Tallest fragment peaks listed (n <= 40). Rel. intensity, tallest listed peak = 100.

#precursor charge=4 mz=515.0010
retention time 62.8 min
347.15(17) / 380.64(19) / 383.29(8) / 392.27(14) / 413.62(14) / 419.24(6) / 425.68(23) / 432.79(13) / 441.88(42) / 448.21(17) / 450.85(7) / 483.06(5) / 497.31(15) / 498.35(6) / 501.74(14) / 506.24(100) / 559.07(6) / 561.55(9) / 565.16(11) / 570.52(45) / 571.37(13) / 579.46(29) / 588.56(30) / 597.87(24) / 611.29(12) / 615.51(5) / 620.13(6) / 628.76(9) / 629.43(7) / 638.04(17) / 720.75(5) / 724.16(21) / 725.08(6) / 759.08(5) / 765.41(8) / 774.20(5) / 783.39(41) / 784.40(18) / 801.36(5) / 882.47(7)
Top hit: ETVKEDVVQFVGDYTDGR
Confidence: 90%
Could also be: none
Modified residues: none | Bond coverage: 7 of 17 | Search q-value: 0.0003 | Residues whose order the peaks leave open: E1-V7, Q9-F10, G12-D13, D16-R18
Fragment ions: 441.88 (y_8^2+), 783.39 (y_7), 588.56 (b_10^2+), 579.46 (y_10^2+ or b_10-18^2+), 724.16 (b_13^2+), 638.04 (b_11^2+), 448.21 (y_4), 347.15 (y_3), 392.27 (y_7^2+ or b_7-18^2+), 611.29 (y_5), 628.76 (y_11^2+ or b_11-18^2+), 765.41 (y_7-18), 450.85 (b_8^2+), 801.36 (b_7)

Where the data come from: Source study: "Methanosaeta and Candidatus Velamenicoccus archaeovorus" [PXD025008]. Sample details: run type: fraction series; organism: Methanosaeta and Candidatus Velamenicoccus archaeovorus (enrichment culture); material: cells; medium: methanogenic medium with limonene as carbon source; fraction: gel slice 10. enzyme=trypsin. Spectra were acquired by CID fragmentation; the instrument was LTQ Orbitrap Velos. Fragments were measured at unit resolution, so match them within 0.5 m/z.